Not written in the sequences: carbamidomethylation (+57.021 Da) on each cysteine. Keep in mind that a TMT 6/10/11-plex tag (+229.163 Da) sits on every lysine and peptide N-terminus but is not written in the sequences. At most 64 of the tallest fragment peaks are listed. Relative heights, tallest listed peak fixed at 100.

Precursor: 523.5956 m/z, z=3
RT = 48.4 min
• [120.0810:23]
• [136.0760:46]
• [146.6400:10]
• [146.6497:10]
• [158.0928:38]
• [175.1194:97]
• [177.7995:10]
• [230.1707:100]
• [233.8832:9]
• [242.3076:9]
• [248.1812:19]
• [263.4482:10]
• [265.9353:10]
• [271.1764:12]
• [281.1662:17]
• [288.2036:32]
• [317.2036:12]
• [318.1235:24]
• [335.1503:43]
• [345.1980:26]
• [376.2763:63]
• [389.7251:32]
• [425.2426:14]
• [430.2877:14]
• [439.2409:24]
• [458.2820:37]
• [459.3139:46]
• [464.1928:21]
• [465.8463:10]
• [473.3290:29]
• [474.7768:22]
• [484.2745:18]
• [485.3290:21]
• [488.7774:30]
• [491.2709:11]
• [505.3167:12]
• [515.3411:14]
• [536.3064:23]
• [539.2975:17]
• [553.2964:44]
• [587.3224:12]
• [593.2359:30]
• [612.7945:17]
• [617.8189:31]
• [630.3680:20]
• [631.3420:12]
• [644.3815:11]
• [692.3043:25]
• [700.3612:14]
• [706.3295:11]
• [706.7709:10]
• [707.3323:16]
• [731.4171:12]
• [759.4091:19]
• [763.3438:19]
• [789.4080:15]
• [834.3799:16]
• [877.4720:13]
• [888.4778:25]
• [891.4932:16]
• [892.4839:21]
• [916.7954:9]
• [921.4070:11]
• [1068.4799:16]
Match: DRFSAAVEECR [confident, 99%]
Mods: only the fixed ones; Chemical formula: C62[13C]4H106N19[15N]O22S; Theoretical neutral mass: 1567.7616 Da; Intensity explained: 48%; Bond coverage: 10 of 10; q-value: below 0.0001; Source protein: Nesprin-1 (Syne1, Q6ZWR6); Species: Mus musculus; Order not fixed by the main ion series: none
Fragment ions:
120.08  imm F
158.09  y(1)-17
175.12  y(1)
230.17  cleaved tag
317.20  a(1)
318.12  y(2)-17
335.15  y(2)
345.20  b(1)
439.24  b(6)^2
464.19  y(3)
484.27  b(2)-17
488.78  b(7)^2
553.30  b(8)^2
593.24  y(4)
612.79  y(10)^2
617.82  b(9)^2
631.34  b(3)-17
692.30  y(5)
763.34  y(6)
789.41  b(5)-17
834.38  y(7)
877.47  b(6)
921.41  y(8)
1068.48  y(9)

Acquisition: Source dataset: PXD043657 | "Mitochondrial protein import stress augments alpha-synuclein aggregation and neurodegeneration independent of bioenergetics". Species of origin: Mus musculus. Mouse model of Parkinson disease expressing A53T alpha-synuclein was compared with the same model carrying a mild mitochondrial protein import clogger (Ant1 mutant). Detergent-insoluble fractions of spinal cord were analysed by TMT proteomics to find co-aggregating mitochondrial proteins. Experimental condition: material: spinal cord, Triton X-100 insoluble fraction; extract: 0.5% Triton X-100 insoluble fraction. Proteins were proteolysed with trypsin. The instrument in this experiment was Orbitrap Fusion Lumos.